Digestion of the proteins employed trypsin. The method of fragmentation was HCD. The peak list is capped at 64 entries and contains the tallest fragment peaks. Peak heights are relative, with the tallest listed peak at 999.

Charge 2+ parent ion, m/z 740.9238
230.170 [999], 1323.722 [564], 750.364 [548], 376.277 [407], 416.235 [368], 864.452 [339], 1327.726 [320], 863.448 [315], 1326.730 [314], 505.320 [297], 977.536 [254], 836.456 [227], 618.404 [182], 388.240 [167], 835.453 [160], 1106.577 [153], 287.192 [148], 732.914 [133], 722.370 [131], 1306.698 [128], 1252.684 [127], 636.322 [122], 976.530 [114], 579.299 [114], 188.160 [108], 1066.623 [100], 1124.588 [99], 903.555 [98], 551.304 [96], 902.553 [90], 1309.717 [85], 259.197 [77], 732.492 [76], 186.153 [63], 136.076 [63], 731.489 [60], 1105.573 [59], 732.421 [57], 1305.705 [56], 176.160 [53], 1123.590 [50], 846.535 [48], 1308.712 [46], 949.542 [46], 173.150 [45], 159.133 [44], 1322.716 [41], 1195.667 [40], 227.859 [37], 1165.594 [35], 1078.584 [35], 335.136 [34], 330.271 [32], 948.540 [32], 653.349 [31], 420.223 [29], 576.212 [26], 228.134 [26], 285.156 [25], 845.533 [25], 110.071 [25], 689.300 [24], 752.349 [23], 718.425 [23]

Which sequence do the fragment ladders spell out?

At charge 2+, a precursor m/z of 740.9238 gives a neutral mass of 1479.833 Da.

y-ion series, C-terminus onward, starting at 19.018 (water plus a proton):
y1 376.277: +357.259 = K(+229.16)
y2 505.320: +129.043 = E
y3 618.404: +113.084 = L/I
y4 731.489: +113.085 = L/I
y5 845.533: +114.044 = N
y6 902.553: +57.020 = G
Taking the last y ion from MH+ leaves 578.29 = a gap consistent with W + Y, after taking off the terminal +229.16

The b series is read from the N-terminus and starts from a proton (1.007):
b1 287.192: +286.185 = G with the terminal +229.16
b2 416.235: +129.043 = E
b3 579.299: +163.064 = Y
b4 636.322: +57.023 = G
b5 750.364: +114.042 = N
b6 863.448: +113.084 = L/I
b7 976.530: +113.082 = L/I
b8 1105.573: +129.043 = E
MH+ minus water minus the last b ion: 357.26 = K(+229.16)

[TMT6plex]-GEYGNLIEK[TMT6plex] is the matched peptide, and its calculated mass is 1479.834 Da. The ladders do not distinguish L from I.

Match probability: 99%
Explained peaks: 136.076 = Y immonium, 230.170 = intact tag, 259.197 = a1, 285.156 = internal-GNL, 287.192 = b1, 335.136 = internal-YGN, 376.277 = y1, 388.240 = a2, 416.235 = b2, 505.320 = y2, 551.304 = a3, 579.299 = b3, 618.404 = y3, 636.322 = b4, 722.370 = a5, 731.489 = y4, 750.364 = b5, 835.453 = a6, 845.533 = y5, 863.448 = b6, 864.452 = b6 iso1, 902.553 = y6, 903.555 = y6 iso1, 948.540 = a7, 976.530 = b7, 1105.573 = b8